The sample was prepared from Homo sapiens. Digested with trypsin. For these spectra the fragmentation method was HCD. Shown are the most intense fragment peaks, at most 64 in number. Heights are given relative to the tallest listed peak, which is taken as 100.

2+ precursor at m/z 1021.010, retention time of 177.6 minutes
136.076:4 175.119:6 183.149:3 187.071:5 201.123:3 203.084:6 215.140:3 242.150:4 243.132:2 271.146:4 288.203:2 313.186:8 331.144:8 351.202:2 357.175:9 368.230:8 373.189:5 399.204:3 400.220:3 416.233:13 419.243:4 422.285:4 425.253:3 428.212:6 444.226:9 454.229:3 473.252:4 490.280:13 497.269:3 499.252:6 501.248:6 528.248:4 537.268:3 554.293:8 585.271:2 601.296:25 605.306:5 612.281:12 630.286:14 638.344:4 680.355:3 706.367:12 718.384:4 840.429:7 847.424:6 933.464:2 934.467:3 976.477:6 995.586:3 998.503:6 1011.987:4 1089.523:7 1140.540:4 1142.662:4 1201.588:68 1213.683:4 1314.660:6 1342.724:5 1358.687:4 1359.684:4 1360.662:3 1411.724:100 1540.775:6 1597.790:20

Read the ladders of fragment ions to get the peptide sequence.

Since the precursor at m/z 1021.010 has charge 2+, its neutral mass is 2040.005 Da.

y ladder, read from the C-terminal end, beginning with water plus a proton (19.018):
y1 175.119: +156.101 = R
y2 288.203: +113.084 = L/I
y3 419.243: +131.040 = M
y4 490.280: +71.037 = A
y5 605.306: +115.026 = D
y6 718.384: +113.078 = L/I
y8 976.477: +258.093 = tentatively E + E
y10 1201.588: +225.111 = a gap that may be P + Q (this step gives no order)
y11 1314.660: +113.072 = L/I
y12 1411.724: +97.064 = P
y13 1540.775: +129.051 = tentatively E
y14 1597.790: +57.015 = G
Spacing between the final y ion and MH+: 443.22 = a stretch that the mass alone does not identify

b ladder from the N-terminus, baseline proton = 1.007:
b2 203.084: +202.077 = a gap that may be A + M, or D + S, or T + T (this step gives no order)
b? 331.144: +128.060 = a gap that may be Q, or A + G (this step gives no order)
b? 444.226: +113.082 = L/I
b? 501.248: +57.022 = G
b? 630.286: +129.038 = tentatively E
b? 840.429: +210.143 = a gap that may be L/I + P (this step gives no order)

Putting the steps together: <gap 202.077><gap 128.060>LG<gap 129.038>PL<gap 225.111><gap 258.093>LDAMLR. This is not a full sequence. Mass does not tell L from I, so L stands for either.

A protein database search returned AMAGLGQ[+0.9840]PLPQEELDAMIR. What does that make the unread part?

AM weighs 202.078, for the gap of 202.077.
AG weighs 128.059, for the gap of 128.060.
Q[+0.9840] weighs 129.043, for the gap of 129.038.
PQ weighs 225.111, for the gap of 225.111.
EE weighs 258.085, for the gap of 258.093.
Calculated mass 2040.002 Da; observed 2040.005 Da.

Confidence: firm, 99%
Annotation:
  175.119 y1
  288.203 y2
  419.243 y3
  490.280 y4
  605.306 y5
  718.384 y6
  976.477 y8
  1201.588 y10
  601.296 y10++
  1314.660 y11
  1411.724 y12
  706.367 y12++
  1540.775 y13
  1597.790 y14
  203.084 b2
  331.144 b4
  444.226 b5
  501.248 b6
  630.286 b7
  840.429 b9
  473.252 y4-NH3
  612.281 b7-H2O
  416.233 a5
  187.071 int(GQ[+0.9840])
  215.140 int(EL-CO)
  242.150 int(AGL)
  243.132 int(EL)
  357.175 int(GLGQ[+0.9840])
  373.189 int(MAGL)